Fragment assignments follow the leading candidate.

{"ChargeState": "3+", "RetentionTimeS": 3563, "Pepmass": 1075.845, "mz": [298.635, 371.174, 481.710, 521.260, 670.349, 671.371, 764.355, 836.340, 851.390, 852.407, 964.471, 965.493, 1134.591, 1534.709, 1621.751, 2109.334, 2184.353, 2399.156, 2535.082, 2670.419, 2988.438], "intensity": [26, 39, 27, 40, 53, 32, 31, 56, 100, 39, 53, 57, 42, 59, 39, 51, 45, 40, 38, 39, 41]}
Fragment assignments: 521.260 [y5], 764.355 [y7], 851.390 [y8], 964.471 [y9], 1134.591 [y11], 1534.709 [y15], 1621.751 [y16], 670.349 [b6], 852.407 [y17-NH3++], 371.174 [int(PIC[+57.0215])]
Sequence: VSPIC[+57.0215]LPGTSSEYNVSPGDMGLISGWGSTEK
Match confidence: 90%
Alternatives: -
Mods: carbamidomethylation on C5
Molecular formula: C139H217N35O49S2
Monoisotopic mass: 3224.5006 Da
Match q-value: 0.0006
Taxon: Mus musculus
Neutral mass: 3224.513 Da
Stretches of unproven order: V1-L6, P7-V15, P17-M20, G21-L22, G25-W26, G27-K31

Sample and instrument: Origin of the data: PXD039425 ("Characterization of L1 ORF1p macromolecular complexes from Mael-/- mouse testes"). The sample under study is from Mus musculus. The study characterises proteins bound to LINE-1 ORF1p in testes of piRNA-deficient Maelstrom null mice, where ORF1p forms cytoplasmic aggregates in spermatocytes. Anti-ORF1p co-immunoprecipitations were compared with beads-only and IgG isotype controls in two independent experiments. The design also includes higher-stringency washes (300 mM KCl) and RNase treatment of extracts before immunoprecipitation. Sample conditions: strain: C57BL/6; material: testis extract; genotype: Mael knockout; time: 3 months of age; treatment: anti-ORF1p immunoprecipitation; rnase treatment: none. Proteins were proteolysed with trypsin. Spectra were recorded on Q Exactive using HCD fragmentation.